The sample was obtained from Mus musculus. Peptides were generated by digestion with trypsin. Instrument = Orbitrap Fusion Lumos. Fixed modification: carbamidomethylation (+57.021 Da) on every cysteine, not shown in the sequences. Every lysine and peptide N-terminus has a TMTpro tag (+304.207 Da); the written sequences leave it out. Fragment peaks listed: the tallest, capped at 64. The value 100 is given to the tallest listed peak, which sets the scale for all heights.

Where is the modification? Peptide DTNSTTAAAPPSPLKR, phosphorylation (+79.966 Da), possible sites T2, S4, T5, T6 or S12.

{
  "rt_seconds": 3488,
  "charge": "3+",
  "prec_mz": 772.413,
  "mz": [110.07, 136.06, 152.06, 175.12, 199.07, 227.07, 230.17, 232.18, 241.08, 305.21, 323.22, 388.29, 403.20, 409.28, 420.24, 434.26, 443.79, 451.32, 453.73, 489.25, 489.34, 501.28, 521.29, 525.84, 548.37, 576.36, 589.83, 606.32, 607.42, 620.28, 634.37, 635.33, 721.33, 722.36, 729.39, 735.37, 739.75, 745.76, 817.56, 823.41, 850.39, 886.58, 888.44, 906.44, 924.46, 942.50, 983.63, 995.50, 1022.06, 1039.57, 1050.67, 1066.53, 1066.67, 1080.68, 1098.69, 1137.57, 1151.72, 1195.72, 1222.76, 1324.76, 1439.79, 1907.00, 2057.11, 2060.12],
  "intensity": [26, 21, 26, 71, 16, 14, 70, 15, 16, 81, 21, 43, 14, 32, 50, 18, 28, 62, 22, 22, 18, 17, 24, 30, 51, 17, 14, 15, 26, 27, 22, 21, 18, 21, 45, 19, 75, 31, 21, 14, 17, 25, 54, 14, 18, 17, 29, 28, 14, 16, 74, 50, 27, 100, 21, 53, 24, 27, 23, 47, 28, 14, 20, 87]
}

A modification at S12 accounts for b7 at 995.50, b8 at 1066.53 and b9 at 1137.57, whereas one at T6 does not. For b7 at 995.50, b8 at 1066.53 and b9 at 1137.57, S12 gives a match and placement on T5 gives none. It is S12, and not S4, that fits b7 at 995.50, b8 at 1066.53 and b9 at 1137.57. The site is S12: DTNSTTAAAPPS(+79.97)PLKR.

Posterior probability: 0.99
Interpreted peaks:
* 175.12 = y1
* 305.21 = cleaved tag
* 409.28 = y4(2+)
* 420.24 = b1
* 443.79 = y5-H3PO4(2+)
* 521.29 = b2
* 576.36 = y8-H3PO4(2+)
* 589.83 = y7(2+)
* 607.42 = y2
* 635.33 = b3
* 722.36 = b4
* 739.75 = prec-H3PO4(3+)
* 817.56 = y4
* 823.41 = b5
* 886.58 = y5-H3PO4
* 906.44 = b6-H2O
* 924.46 = b6
* 983.63 = y6-H3PO4
* 995.50 = b7
* 1066.53 = b8
* 1080.68 = y7-H3PO4
* 1137.57 = b9
* 1151.72 = y8-H3PO4
* 1222.76 = y9-H3PO4